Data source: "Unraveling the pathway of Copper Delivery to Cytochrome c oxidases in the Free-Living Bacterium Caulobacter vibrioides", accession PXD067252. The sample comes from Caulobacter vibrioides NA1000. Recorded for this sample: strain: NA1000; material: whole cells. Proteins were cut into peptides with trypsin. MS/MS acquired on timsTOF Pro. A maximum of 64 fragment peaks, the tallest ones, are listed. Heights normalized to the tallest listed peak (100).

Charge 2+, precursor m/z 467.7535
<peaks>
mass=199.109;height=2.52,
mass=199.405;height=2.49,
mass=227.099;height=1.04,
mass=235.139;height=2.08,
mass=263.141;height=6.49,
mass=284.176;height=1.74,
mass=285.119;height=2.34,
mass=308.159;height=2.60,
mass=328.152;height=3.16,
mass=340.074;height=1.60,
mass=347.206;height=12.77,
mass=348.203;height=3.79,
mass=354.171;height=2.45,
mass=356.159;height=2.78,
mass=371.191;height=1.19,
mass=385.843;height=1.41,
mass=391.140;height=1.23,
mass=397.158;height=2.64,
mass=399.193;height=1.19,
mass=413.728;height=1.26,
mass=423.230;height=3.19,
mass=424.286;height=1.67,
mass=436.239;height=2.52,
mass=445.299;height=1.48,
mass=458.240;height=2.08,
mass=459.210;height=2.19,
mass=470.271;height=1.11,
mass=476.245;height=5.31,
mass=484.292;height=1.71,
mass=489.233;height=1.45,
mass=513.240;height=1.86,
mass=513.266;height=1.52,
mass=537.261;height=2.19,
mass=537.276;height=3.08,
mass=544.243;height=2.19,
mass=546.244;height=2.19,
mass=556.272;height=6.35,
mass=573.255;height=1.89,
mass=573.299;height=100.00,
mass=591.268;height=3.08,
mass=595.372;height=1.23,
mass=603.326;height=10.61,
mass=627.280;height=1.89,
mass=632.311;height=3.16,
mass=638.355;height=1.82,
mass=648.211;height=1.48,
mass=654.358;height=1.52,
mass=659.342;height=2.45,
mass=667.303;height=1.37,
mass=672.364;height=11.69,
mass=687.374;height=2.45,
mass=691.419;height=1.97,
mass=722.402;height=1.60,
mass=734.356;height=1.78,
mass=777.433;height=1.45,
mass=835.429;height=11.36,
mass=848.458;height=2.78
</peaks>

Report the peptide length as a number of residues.
8 amino acid residues.

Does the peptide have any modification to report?
Negative.

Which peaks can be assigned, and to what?
y3+ 347.206 | y4+ 476.245 | y5+ 573.299 | y6+ 672.364 | y7+ 835.429 | b2+ 263.141 | y4-H2O+ 458.240 | y5-NH3+ 556.272 | y6-H2O+ 654.358 | a2+ 235.139 | PET internal 328.152 | YVPE internal 489.233

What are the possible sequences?
VYVPETAR
Match probability: 0.99

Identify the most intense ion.
That peak, m/z 573.299, is y5+: the last 5 residues (PETAR), charge 1+.

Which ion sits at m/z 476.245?
The annotation at m/z 476.245 is y4+, which stands for the last 4 residues (ETAR), charge 1+.